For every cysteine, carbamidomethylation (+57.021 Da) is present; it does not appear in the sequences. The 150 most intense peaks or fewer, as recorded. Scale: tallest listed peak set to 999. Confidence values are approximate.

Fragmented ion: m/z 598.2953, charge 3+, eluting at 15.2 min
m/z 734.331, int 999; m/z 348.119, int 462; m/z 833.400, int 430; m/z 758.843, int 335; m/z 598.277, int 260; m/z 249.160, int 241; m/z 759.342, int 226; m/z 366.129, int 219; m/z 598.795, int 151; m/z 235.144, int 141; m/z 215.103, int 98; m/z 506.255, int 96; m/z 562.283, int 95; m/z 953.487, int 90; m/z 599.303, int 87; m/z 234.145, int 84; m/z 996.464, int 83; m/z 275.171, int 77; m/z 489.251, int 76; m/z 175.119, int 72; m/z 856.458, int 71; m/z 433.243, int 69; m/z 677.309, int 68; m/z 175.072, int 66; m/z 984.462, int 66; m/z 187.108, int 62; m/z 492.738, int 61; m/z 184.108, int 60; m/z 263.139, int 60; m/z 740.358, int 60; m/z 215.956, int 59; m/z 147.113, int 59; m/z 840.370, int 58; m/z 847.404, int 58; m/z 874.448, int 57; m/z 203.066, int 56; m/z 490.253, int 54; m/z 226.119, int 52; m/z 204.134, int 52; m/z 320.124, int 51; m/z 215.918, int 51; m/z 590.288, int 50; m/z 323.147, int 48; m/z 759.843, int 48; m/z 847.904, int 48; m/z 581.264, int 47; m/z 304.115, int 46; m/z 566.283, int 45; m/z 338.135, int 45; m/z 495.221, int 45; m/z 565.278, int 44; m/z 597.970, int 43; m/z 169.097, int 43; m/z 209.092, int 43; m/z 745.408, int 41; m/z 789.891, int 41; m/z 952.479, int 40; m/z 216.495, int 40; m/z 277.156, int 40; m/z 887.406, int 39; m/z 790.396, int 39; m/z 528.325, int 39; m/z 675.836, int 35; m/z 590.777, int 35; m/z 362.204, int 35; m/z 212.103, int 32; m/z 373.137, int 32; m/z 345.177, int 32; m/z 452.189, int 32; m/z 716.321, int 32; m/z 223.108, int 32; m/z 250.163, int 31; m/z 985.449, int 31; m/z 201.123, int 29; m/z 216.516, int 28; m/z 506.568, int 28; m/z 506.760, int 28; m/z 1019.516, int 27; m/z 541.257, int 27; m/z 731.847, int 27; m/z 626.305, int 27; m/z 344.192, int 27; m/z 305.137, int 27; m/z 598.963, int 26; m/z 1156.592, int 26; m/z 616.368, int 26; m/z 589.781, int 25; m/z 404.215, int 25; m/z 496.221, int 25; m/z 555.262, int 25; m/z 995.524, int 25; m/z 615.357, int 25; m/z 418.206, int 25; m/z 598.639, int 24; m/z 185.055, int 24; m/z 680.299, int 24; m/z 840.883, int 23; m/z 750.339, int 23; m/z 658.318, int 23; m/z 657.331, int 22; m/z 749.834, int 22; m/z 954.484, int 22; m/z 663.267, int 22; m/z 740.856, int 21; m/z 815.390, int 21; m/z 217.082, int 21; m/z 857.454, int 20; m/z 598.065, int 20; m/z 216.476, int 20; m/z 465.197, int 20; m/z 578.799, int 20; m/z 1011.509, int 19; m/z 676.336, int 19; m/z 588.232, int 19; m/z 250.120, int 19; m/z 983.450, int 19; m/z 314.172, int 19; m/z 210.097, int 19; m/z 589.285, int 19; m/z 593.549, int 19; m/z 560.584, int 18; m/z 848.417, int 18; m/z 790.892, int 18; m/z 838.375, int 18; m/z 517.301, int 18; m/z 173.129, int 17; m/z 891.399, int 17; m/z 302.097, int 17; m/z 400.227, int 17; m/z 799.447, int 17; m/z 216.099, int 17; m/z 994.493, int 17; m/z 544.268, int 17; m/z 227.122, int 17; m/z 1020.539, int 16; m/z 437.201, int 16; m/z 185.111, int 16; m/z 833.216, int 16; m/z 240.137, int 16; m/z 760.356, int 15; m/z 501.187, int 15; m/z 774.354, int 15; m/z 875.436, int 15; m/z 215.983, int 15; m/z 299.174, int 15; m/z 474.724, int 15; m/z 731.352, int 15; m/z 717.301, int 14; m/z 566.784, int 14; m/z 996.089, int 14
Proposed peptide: VDVEGHHYGPSSPQRK (fairly high)
Chemical formula: C77H117N25O25 | Intensity explained: 11% | Cleavages seen: 11 of 15 | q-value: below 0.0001 | Measured neutral mass: 1791.864 Da | Residues whose order the peaks leave open: G5-H6, P10-S11, P13-R15
Peak assignments: 147.113 y1 | 187.108 a2 | 215.103 b2 | 299.174 y5-H2O++ | 314.172 b3 | 400.227 y7++ | 528.325 y4 | 578.799 y10++ | 615.357 y5 | 675.836 y12++ | 676.336 y12++ isotope | 731.352 y13-H2O++ | 731.847 y13-NH3++ | 740.358 y13++ | 740.856 y13++ isotope | 774.354 b7 | 789.891 y14++ | 790.396 y14++ isotope | 790.892 y14++ 2nd isotope | 799.447 y7 | 847.404 y15++ | 847.904 y15++ isotope | 856.458 y8 | 857.454 y8 isotope | 1019.516 y9 | 1156.592 y10

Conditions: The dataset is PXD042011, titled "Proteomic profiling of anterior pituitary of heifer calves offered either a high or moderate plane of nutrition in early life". Derived from Bos taurus. The study asks how an enhanced plane of nutrition in early life affects the anterior pituitary proteome of heifer calves. Calves were fed a high or moderate plane of nutrition from 3 to 21 weeks of age. Anterior pituitary tissue was then harvested for label-free proteomics. Conditions of this sample: material: anterior pituitary; time: 21 weeks of age. The proteins were cleaved with trypsin. The instrument was Q Exactive HF, and the fragmentation method was HCD.